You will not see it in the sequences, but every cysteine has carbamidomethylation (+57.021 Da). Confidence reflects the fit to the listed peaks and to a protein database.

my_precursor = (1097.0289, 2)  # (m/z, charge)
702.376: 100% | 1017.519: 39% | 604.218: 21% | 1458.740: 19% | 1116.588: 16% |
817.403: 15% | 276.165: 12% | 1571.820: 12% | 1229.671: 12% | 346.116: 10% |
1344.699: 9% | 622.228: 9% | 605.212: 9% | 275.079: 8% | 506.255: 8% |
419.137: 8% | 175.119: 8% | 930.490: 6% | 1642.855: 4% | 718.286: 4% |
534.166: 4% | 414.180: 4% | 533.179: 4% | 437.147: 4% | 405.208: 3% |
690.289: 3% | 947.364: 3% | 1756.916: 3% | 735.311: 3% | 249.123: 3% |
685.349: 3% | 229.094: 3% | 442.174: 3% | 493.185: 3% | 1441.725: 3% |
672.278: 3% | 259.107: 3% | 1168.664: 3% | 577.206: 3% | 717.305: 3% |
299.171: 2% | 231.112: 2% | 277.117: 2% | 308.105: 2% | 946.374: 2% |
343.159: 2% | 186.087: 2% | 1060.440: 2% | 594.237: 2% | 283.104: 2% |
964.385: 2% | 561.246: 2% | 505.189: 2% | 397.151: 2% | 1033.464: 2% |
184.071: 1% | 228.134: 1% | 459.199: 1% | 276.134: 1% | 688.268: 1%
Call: EFCNALNDLVSLDPVTETR (near certain)
Mods: only the fixed ones | Theoretical neutral mass: 2192.0419 Da | Explained intensity: 89% | Cleavages seen: 16 of 18 | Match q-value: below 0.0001 | Taxon: Phaeodactylum tricornutum | Neutral mass: 2192.043 Da
Peak annotations:
- 175.119: y_1
- 186.087: int. NA
- 228.134: int. LN
- 249.123: a_2
- 259.107: b_2-H2O
- 275.079: int. CN
- 276.165: y_2
- 277.117: b_2
- 299.171: int. NAL
- 308.105: int. FC
- 343.159: int. LND
- 346.116: int. CNA
- 405.208: y_3
- 419.137: b_3-H2O
- 437.147: b_3
- 459.199: int. CNAL
- 493.185: int. FCNA
- 506.255: y_4
- 533.179: b_4-H2O
- 534.166: b_4-NH3
- 594.237: a_5
- 604.218: b_5-H2O
- 622.228: b_5
- 685.349: y_6-NH3
- 702.376: y_6
- 717.305: b_6-H2O
- 718.286: b_6-NH3
- 735.311: b_6
- 817.403: y_7
- 930.490: y_8
- 946.374: b_8-H2O
- 964.385: b_8
- 1017.519: y_9
- 1060.440: b_9-NH3
- 1116.588: y_10
- 1229.671: y_11
- 1344.699: y_12
- 1441.725: y_13-NH3
- 1458.740: y_13
- 1571.820: y_14
- 1642.855: y_15
- 1756.916: y_16

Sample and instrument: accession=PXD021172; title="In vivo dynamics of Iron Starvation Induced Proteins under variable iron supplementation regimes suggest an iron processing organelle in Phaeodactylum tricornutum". The material is from Phaeodactylum tricornutum. Recorded for this sample: material: cells. Proteins were digested with trypsin. The instrument in this experiment was Q Exactive Plus.